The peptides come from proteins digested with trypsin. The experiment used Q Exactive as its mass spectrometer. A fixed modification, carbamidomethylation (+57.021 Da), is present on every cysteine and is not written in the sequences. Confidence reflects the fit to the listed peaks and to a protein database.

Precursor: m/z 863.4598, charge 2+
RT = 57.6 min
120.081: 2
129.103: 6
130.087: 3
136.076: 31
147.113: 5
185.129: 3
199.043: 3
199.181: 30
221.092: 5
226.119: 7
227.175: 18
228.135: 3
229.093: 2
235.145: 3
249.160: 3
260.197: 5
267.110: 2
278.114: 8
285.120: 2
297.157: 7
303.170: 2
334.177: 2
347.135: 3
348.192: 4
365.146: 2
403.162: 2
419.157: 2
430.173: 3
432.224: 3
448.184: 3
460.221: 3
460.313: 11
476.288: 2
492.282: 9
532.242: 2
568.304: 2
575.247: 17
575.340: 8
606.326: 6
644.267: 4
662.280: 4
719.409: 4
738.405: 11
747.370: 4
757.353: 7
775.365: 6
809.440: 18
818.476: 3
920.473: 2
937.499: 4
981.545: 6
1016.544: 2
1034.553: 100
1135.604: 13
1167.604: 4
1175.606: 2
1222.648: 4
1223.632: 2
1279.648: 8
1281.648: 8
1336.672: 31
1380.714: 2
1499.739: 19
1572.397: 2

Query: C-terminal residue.
Lysine, i.e. K.

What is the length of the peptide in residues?
The peptide has 16 residues.

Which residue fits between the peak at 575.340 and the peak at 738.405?
The match is tyrosine (Y): gap 163.065, residue mass 163.063.

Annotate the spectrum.
  147.113 y1
  260.197 y2
  460.313 y4
  575.340 y5
  738.405 y6
  809.440 y7
  937.499 y8
  1034.553 y9
  1135.604 y10
  568.304 y10++
  1279.648 y12
  1336.672 y13
  1499.739 y14
  227.175 b2
  129.103 y1-H2O
  130.087 y1-NH3
  920.473 y8-NH3
  1016.544 y9-H2O
  199.181 a2
  221.092 int. YG
  226.119 int. PQ
  278.114 int. YGG
  297.157 int. PQA
  334.177 int. LYG
  365.146 int. YGGS
  460.221 int. PQAY
  575.247 int. PQAYD
  662.280 int. PQAYDS
  136.076 immonium Y

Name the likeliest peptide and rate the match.
LLYGGSTPQAYDSILK 0.99
Looks chimeric with: IAYVNGEYVINPTFK, charge 2, m/z 864.45; its peaks: b2 185.129, b3 348.192, y4 492.282, y5 606.326, y6 719.409, b7 747.370, y7 818.476, y8 981.545, y10 1167.604, y11 1281.648, y12 1380.714